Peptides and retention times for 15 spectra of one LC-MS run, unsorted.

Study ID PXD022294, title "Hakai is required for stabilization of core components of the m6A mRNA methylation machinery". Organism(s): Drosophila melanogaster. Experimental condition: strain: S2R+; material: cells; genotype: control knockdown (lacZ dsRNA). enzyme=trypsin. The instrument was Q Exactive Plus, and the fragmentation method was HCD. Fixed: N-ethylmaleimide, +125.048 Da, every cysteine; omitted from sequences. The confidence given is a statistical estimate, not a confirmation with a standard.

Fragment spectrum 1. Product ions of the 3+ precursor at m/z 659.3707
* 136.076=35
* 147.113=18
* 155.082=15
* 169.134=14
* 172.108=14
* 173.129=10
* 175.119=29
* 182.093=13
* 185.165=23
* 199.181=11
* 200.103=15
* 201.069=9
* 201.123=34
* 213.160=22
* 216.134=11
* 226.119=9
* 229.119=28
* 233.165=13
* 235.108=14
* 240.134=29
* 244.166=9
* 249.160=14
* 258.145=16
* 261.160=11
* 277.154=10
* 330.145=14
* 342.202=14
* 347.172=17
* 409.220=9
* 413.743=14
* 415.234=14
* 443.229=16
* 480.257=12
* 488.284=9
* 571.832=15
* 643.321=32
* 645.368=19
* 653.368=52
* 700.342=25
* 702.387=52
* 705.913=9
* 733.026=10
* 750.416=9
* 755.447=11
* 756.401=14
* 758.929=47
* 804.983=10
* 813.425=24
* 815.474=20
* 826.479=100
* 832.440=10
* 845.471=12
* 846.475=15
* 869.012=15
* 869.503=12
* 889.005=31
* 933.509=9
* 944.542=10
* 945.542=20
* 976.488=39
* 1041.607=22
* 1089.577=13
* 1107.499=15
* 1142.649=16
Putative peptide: QAFLLNFTSKPQIEAIR
Certainty: very high
Annotated peaks: y1 175.119, y4 488.284, y7 826.479, y7^2+ 413.743, y9 1041.607, y10 1142.649, y10^2+ 571.832, y11^2+ 645.368, y12^2+ 702.387, y13^2+ 758.929, y14^2+ 815.474, y15^2+ 889.005, b2 200.103, b3 347.172, y13-NH3^2+ 750.416, b2-H2O 182.093, b3-NH3 330.145, b4-NH3 443.229, a2 172.108, prec-H2O^3+ 653.368, internal SK 216.134, internal PQ 226.119, internal FL-CO 233.165, internal FL 261.160
RT: 180.8 min

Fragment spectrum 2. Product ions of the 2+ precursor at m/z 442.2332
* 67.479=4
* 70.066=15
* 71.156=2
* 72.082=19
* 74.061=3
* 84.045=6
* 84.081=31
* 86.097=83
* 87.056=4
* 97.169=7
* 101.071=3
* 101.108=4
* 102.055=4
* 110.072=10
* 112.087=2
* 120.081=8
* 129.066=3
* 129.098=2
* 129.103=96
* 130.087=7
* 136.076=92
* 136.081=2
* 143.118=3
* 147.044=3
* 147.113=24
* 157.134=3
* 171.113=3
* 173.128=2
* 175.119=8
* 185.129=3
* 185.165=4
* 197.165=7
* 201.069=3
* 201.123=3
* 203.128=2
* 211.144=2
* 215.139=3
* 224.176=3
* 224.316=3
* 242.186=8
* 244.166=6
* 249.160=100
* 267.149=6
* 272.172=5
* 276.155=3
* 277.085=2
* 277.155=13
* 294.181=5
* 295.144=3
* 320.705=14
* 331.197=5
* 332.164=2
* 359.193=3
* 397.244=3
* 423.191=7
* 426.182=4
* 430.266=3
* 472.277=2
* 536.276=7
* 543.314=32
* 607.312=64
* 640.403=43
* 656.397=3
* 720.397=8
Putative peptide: YIALM(ox)EK
Certainty: very high
Annotated peaks: y1 147.113, y2 276.155, y3 423.191, y4 536.276, y5 607.312, y6 720.397, b2 277.155, y1-H2O 129.103, y1-NH3 130.087, y3-CH4SO 359.193, y4-CH4SO 472.277, y5-CH4SO 543.314, y6-CH4SO 656.397, a2 249.160, internal IA-CO 157.134, internal IA 185.129, internal M(ox)E 277.085, internal ALM(ox) 332.164, immonium E-H2O 84.045, immonium K-NH3 84.081, immonium L/I 86.097, immonium K 101.108, immonium E 102.055, immonium Y 136.076
RT: 65.9 min

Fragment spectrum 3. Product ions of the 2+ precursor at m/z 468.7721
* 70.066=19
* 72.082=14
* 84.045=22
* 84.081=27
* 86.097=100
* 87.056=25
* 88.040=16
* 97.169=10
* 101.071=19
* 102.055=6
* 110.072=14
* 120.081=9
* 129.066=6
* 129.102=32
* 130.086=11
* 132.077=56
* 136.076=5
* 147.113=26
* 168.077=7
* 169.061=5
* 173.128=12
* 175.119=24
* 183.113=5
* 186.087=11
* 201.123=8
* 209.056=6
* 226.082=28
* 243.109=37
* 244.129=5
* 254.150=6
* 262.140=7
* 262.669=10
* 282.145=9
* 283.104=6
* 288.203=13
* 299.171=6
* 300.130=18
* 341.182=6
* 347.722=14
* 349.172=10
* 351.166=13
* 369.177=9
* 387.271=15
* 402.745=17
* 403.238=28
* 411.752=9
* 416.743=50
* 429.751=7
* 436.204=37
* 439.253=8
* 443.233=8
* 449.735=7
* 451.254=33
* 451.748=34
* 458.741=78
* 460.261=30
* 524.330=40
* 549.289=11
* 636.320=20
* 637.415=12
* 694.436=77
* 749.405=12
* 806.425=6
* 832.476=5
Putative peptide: NQGLHVLR
Certainty: very high
Annotated peaks: y1 175.119, y2 288.203, y3 387.271, y4 524.330, y4^2+ 262.669, y5 637.415, y6 694.436, y6^2+ 347.722, y7^2+ 411.752, b2 243.109, b3 300.130, y7-NH3^2+ 403.238, b2-NH3 226.082, b3-NH3 283.104, a1 87.056, prec-NH3^2+ 460.261, immonium V 72.082, immonium Q-NH3 84.045, immonium L/I 86.097, immonium Q 101.071, immonium H 110.072
Another precursor seems to contribute: QGLSISSDK/2 at m/z 467.74, with y1 147.113, b2 186.087, y2 262.140, b3 299.171, y3 349.172, y4 436.204, y5 549.289, y6 636.320, y7 749.405, y8 806.425
RT: 52.3 min

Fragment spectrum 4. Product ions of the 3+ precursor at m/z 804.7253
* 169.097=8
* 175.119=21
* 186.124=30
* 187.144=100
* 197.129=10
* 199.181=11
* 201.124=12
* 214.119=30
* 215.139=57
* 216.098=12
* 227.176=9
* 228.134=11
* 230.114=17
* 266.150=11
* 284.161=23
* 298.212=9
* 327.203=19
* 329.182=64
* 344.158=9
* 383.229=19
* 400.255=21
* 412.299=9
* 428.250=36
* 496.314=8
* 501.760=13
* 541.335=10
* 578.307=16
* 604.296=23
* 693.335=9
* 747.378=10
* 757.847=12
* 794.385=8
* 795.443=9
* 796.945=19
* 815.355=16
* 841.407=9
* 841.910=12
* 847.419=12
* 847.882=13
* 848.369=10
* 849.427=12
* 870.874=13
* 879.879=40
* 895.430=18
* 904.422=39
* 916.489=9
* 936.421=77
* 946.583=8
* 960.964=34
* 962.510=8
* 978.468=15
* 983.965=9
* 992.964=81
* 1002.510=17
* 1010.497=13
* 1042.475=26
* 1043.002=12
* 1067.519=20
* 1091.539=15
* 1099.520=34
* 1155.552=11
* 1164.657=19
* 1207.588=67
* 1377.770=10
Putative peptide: TLNVILEDTEEIM(ox)TTDQM(ox)KR
Certainty: very high
Annotated peaks: y1 175.119, y4 578.307, y5 693.335, y6 794.385, y7 895.430, y8 1042.475, y9 1155.552, y12^2+ 757.847, y13^2+ 815.355, y14^2+ 879.879, y15^2+ 936.421, y16^2+ 992.964, y18^2+ 1099.520, b2 215.139, b3 329.182, b4 428.250, b5 541.335, y8-CH4SO 978.468, y14-CH4SO^2+ 847.882, y14-H2O^2+ 870.874, y15-CH4SO^2+ 904.422, y16-CH4SO^2+ 960.964, y16-H2O^2+ 983.965, y18-CH4SO^2+ 1067.519, b2-H2O 197.129, a2 187.144, a4 400.255, internal NV-CO 186.124, internal IL-CO 199.181, internal NV 214.119, internal IL 227.176, internal LN 228.134, internal LNV 327.203
RT: 156.4 min

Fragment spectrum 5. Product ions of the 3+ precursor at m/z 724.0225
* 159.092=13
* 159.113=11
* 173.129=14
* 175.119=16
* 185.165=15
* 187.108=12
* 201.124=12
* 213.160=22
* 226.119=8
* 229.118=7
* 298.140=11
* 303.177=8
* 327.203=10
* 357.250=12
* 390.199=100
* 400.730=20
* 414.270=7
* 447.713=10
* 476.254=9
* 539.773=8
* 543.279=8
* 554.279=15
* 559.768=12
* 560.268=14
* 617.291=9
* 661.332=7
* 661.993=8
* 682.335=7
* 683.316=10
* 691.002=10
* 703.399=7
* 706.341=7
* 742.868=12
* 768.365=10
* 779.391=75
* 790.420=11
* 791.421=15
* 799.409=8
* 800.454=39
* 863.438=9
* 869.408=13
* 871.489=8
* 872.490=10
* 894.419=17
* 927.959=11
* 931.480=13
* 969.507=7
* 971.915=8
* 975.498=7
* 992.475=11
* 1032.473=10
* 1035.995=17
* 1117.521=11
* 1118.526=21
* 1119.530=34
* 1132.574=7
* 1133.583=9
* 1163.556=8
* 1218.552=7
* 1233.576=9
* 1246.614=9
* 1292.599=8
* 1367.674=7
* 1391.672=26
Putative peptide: VSEEQLYKDALDPQNHQR
Certainty: very high
Annotated peaks: y1 175.119, y2 303.177, y4 554.279, y5 682.335, y6 779.391, y6^2+ 390.199, y7 894.419, y7^2+ 447.713, y9^2+ 539.773, y11^2+ 661.332, y12^2+ 742.868, y13^2+ 799.409, y14^2+ 863.438, y15^2+ 927.959, y16^2+ 992.475, y16^3+ 661.993, y17^2+ 1035.995, y17^3+ 691.002, b2 187.108, b10 1163.556, b12 1391.672, b3-H2O 298.140, a2 159.113, internal LD-CO 201.124, internal PQ 226.119, internal LD 229.118
RT: 109.6 min

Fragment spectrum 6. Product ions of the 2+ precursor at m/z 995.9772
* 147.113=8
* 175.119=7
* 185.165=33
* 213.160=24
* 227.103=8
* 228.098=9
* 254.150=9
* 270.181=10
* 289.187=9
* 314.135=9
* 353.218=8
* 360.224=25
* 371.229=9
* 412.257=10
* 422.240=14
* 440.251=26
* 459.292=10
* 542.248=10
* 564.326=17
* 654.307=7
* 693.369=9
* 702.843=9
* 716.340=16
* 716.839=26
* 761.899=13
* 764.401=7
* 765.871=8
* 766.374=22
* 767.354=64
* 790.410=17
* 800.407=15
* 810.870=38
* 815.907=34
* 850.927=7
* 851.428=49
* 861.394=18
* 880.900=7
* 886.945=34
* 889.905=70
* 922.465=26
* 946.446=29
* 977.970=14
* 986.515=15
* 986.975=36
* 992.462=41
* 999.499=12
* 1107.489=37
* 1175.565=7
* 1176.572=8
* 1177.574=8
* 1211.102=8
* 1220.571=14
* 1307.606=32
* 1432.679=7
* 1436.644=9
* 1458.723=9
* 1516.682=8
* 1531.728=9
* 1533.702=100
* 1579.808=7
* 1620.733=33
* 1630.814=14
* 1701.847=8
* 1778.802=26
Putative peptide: VLGTSPESIDCAENRFK
Certainty: very high
Annotated peaks: y1 147.113, y4 564.326, y5 693.369, y6 764.401, y7 992.462, y8 1107.489, y9 1220.571, y10 1307.606, y10^2+ 654.307, y11 1436.644, y12 1533.702, y12^2+ 767.354, y13 1620.733, y13^2+ 810.870, y14^2+ 861.394, y15 1778.802, y15^2+ 889.905, y16^2+ 946.446, b2 213.160, b3 270.181, b4 371.229, b10 999.499, y12-NH3 1516.682, y15-H2O^2+ 880.900, b4-H2O 353.218, b5-H2O 440.251, a2 185.165, prec-H2O^2+ 986.975, internal PE 227.103, internal SPE 314.135, internal PESID 542.248
RT: 127.6 min

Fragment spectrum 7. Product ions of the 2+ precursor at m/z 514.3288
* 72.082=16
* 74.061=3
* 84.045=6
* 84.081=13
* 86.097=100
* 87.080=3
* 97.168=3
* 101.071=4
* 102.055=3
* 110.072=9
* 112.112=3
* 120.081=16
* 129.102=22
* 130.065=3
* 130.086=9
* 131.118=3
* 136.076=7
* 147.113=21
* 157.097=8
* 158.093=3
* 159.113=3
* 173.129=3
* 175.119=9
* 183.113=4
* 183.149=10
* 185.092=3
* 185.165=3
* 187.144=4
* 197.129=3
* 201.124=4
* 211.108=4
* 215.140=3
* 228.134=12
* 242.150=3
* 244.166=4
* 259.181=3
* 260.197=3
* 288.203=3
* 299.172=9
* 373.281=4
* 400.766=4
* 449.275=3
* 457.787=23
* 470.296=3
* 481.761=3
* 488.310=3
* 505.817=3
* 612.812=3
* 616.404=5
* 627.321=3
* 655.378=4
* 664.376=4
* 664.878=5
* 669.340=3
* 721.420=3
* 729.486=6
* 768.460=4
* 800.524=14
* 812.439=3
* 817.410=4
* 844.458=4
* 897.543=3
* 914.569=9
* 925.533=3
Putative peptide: INALKDLLK
Certainty: very high
Annotated peaks: y1 147.113, y2 260.197, y3 373.281, y4 488.310, y5 616.404, y6 729.486, y7 800.524, y7^2+ 400.766, y8 914.569, y8^2+ 457.787, b2 228.134, b3 299.172, b6 655.378, b7 768.460, y1-H2O 129.102, y1-NH3 130.086, y4-H2O 470.296, y8-NH3 897.543, y8-NH3^2+ 449.275, b2-NH3 211.108, prec-NH3^2+ 505.817, immonium K-NH3 84.081, immonium L/I 86.097
RT: 121.5 min

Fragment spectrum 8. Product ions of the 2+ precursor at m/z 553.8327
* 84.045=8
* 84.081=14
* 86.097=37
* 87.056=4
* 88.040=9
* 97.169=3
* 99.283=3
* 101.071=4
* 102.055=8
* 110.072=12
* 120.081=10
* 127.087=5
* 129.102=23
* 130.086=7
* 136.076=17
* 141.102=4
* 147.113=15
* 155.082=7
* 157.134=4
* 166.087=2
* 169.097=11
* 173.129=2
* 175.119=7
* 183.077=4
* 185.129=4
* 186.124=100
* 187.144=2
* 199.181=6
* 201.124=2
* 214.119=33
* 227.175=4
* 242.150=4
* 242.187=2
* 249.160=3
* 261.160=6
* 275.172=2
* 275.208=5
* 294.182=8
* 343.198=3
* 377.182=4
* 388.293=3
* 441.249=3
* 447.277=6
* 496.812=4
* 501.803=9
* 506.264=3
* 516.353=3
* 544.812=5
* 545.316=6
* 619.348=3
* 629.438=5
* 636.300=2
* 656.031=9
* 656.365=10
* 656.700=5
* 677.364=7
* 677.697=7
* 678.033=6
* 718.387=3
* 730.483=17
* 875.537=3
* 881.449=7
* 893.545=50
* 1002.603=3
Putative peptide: NVYTIQLKK
Certainty: very high
Annotated peaks: y1 147.113, y2 275.208, y3 388.293, y4 516.353, y5 629.438, y6 730.483, y7 893.545, y7^2+ 447.277, y8^2+ 496.812, b2 214.119, b3 377.182, y1-H2O 129.102, y1-NH3 130.086, y7-H2O 875.537, a1 87.056, a2 186.124, prec-NH3^2+ 545.316, internal IQ 242.150, internal LK 242.187, internal TIQ 343.198, internal YTIQ 506.264, immonium Q-NH3 84.045, immonium K-NH3 84.081, immonium L/I 86.097, immonium Q 101.071, immonium Y 136.076
RT: 81.7 min

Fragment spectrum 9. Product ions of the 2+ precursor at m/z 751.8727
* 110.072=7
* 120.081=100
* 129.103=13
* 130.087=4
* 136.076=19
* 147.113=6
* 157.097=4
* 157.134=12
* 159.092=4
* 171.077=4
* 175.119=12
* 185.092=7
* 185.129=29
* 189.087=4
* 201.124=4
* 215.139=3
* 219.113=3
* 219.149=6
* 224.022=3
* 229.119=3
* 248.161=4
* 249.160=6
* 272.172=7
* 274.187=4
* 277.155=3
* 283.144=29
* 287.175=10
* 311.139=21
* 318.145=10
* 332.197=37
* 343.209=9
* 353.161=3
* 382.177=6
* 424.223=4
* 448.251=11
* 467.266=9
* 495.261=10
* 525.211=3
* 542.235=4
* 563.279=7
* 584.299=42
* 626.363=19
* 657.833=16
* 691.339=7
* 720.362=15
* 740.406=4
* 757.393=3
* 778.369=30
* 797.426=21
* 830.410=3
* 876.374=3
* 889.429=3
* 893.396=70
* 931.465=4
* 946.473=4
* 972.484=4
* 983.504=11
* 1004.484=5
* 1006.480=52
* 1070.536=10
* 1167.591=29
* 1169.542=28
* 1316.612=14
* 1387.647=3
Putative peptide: STFPSWGNPSVAPR
Certainty: very high
Annotated peaks: y1 175.119, y2 272.172, y3 343.209, y6 626.363, y7 740.406, y8 797.426, y9 983.504, y10 1070.536, y11 1167.591, y11^2+ 584.299, y12^2+ 657.833, b2 189.087, b2-H2O 171.077, b3-H2O 318.145, internal PSWGN 542.235, immonium F 120.081, immonium W 159.092
RT: 133.8 min

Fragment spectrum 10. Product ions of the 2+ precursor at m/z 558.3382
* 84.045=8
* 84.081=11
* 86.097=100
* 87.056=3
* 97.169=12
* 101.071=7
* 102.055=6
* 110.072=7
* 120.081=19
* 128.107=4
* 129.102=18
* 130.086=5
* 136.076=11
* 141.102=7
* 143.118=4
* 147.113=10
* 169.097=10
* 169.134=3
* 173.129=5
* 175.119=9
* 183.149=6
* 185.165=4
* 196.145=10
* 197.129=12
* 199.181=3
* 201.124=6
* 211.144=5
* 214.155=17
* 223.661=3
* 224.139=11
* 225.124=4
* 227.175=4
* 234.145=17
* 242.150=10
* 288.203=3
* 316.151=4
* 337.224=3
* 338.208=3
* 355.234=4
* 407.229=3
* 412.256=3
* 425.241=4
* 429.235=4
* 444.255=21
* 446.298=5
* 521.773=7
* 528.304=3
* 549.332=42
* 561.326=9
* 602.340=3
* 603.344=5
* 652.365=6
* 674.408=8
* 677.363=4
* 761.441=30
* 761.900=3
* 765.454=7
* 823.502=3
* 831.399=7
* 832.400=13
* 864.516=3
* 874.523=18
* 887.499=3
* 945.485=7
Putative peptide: QLISLDLVSK
Certainty: very high
Annotated peaks: y1 147.113, y2 234.145, y4 446.298, y5 561.326, y6 674.408, y7 761.441, y8 874.523, b2 242.150, b3 355.234, y1-H2O 129.102, y1-NH3 130.086, b2-H2O 224.139, b2-NH3 225.124, b3-H2O 337.224, b3-NH3 338.208, b4-NH3 425.241, b6-H2O 652.365, b7-H2O 765.454, b8-H2O 864.516, a1 101.071, a2 214.155, prec-H2O^2+ 549.332, internal IS-CO 173.129, internal LI-CO 199.181, internal IS 201.124, internal LI 227.175, internal SLD 316.151, internal ISLD 429.235, immonium Q-NH3 84.045, immonium K-NH3 84.081, immonium L/I 86.097
RT: 157.2 min

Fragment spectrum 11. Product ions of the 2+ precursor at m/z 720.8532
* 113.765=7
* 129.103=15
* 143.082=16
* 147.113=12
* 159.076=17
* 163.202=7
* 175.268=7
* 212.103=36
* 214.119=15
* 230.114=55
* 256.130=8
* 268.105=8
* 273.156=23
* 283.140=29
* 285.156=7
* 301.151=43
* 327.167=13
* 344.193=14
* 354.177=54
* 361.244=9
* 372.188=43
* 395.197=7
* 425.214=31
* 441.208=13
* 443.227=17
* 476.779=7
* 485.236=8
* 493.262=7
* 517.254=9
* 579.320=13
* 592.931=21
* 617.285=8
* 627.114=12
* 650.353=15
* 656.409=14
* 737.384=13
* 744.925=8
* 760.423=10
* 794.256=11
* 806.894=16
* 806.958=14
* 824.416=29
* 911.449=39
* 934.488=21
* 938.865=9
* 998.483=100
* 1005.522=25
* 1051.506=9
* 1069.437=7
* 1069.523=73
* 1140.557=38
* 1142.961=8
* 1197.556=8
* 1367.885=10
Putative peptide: ASAAAASSSSAAM(ox)TLK
Certainty: very high
Annotated peaks: y1 147.113, y3 361.244, y5 579.320, y6 650.353, y7 737.384, y8 824.416, y9 911.449, y10 998.483, y11 1069.523, y12 1140.557, b2 159.076, b3 230.114, b4 301.151, b5 372.188, b6 443.227, b8 617.285, y1-H2O 129.103, y8-CH4SO 760.423, y10-CH4SO 934.488, y11-CH4SO 1005.522, y11-H2O 1051.506, b3-H2O 212.103, b4-H2O 283.140, b5-H2O 354.177, b6-H2O 425.214, a4 273.156, a5 344.193, internal AA 143.082, internal AAA 214.119, internal AAAA 285.156
RT: 51.8 min

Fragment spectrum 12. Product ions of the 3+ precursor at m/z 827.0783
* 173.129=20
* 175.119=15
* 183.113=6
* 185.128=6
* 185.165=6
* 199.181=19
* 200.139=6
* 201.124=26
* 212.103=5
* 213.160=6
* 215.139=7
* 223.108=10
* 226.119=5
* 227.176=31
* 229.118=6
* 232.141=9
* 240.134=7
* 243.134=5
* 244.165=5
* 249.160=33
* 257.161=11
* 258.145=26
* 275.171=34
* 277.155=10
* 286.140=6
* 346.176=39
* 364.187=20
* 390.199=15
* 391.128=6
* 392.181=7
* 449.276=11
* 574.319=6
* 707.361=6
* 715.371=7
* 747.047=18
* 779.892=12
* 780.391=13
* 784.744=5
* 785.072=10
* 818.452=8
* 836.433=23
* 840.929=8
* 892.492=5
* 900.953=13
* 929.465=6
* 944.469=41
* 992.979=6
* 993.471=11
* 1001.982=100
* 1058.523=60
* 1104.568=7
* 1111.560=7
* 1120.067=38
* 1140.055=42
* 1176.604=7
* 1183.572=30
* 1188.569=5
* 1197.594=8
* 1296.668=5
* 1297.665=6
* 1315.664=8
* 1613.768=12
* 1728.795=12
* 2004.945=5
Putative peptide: LSYIDSELEALEREQEAIDQK
Certainty: very high
Annotated peaks: y2 275.171, y3 390.199, y5 574.319, y12^2+ 715.371, y13^2+ 779.892, y14^2+ 836.433, y15^2+ 900.953, y16^2+ 944.469, y17^2+ 1001.982, y18^2+ 1058.523, y19^2+ 1140.055, y20^2+ 1183.572, b2 201.124, b3 364.187, y2-H2O 257.161, y2-NH3 258.145, y17-H2O^2+ 992.979, y17-NH3^2+ 993.471, b2-H2O 183.113, b3-H2O 346.176, a2 173.129, internal AL 185.128, internal EL-CO 215.139, internal ID 229.118, internal EL 243.134, internal YI-CO 249.160, internal YI 277.155, internal YID 392.181, y13^2+ M+1 780.391
RT: 202.8 min

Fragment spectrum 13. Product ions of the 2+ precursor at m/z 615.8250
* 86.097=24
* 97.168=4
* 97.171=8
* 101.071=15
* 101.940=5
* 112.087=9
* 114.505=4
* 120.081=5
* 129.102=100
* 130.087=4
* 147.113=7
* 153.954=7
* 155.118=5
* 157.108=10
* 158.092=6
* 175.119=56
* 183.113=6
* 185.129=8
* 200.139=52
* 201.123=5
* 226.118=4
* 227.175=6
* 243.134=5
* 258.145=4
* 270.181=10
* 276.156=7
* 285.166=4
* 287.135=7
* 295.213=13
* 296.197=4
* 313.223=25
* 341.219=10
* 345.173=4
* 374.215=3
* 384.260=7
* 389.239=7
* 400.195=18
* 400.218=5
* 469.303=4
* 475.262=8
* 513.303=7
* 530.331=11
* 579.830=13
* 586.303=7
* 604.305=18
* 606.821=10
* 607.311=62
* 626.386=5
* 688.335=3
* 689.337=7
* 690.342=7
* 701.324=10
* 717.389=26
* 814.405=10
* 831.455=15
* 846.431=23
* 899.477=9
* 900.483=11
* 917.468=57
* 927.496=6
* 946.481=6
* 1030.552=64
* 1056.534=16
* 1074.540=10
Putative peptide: RQDTAELIER
Certainty: very high
Annotated peaks: y1 175.119, y4 530.331, y7 831.455, y8 946.481, y9 1074.540, b2 285.166, b3 400.195, b6 701.324, b7 814.405, b8 927.496, b9 1056.534, y1-H2O 157.108, y1-NH3 158.092, y2-NH3 287.135, y3-NH3 400.218, y4-NH3 513.303, prec-H2O^2+ 606.821, prec-NH3^2+ 607.311, immonium L/I 86.097, immonium Q 101.071, immonium R-NH3 112.087
RT: 58.0 min

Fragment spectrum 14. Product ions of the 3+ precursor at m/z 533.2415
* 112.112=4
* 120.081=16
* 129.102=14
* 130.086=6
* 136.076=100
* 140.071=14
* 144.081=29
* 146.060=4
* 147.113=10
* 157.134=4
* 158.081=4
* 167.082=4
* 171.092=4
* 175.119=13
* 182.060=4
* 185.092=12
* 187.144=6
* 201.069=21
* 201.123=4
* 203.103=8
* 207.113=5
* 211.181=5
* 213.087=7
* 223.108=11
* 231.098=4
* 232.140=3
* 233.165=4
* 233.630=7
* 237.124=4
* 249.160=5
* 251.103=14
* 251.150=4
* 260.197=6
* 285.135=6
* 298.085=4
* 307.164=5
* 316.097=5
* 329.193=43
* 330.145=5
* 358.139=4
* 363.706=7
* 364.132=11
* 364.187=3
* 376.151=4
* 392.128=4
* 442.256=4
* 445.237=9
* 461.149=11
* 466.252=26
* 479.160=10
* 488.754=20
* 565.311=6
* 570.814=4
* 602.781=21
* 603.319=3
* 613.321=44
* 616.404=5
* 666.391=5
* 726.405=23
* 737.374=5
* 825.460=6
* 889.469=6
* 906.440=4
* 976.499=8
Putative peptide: ETYCSYIFHPGR
Certainty: very high
Annotated peaks: y1 175.119, y2 232.140, y3 329.193, y4 466.252, y4^2+ 233.630, y5 613.321, y5^2+ 307.164, y6 726.405, y6^2+ 363.706, y7 889.469, y7^2+ 445.237, y8 976.499, y8^2+ 488.754, y9^2+ 602.781, b2 231.098, b2-H2O 213.087, b3-H2O 376.151, a2 203.103, internal SY-CO 223.108, internal SY 251.103, internal FH 285.135, internal CS-H2O 298.085, internal CS 316.097, internal YC-CO 364.132, internal SYI 364.187, internal YC 392.128, internal YCS-H2O 461.149, internal YCS 479.160, immonium F 120.081, immonium Y 136.076
RT: 144.2 min

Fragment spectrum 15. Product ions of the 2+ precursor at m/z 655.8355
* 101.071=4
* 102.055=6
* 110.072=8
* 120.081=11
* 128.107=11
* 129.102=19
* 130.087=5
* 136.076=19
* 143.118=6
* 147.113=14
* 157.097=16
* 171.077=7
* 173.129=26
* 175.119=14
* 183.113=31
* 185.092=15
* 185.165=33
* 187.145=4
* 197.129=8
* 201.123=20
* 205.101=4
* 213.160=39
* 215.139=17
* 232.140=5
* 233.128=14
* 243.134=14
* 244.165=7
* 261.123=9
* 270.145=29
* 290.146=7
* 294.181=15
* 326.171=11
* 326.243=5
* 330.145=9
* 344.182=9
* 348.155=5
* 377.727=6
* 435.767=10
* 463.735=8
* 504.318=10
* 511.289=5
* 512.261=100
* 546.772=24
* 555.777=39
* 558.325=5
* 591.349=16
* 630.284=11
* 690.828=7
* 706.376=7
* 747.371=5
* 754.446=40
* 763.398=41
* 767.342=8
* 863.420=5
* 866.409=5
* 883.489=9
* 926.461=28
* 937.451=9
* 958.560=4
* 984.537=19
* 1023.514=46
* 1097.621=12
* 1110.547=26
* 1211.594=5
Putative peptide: VTSPYGDSPIFK
Certainty: very high
Annotated peaks: y1 147.113, y2 294.181, y4 504.318, y5 591.349, y6 706.376, y7 763.398, y8 926.461, y8^2+ 463.735, y9 1023.514, y9^2+ 512.261, y10 1110.547, y10^2+ 555.777, y11 1211.594, b2 201.123, y1-H2O 129.102, y1-NH3 130.087, y10-H2O^2+ 546.772, b2-H2O 183.113, b3-H2O 270.145, a2 173.129, internal SP-CO 157.097, internal SP 185.092, internal PY-CO 233.128, internal PY 261.123, internal SPY-H2O 330.145, internal SPY 348.155, immonium F 120.081, immonium Y 136.076
Another precursor seems to contribute: LVITEPVGSVAPK/2 at m/z 655.39, with b2 213.160, y2 244.165, b3 326.243, y6 558.325, y8 754.446, y9 883.489, y10 984.537, y11 1097.621
RT: 120.5 min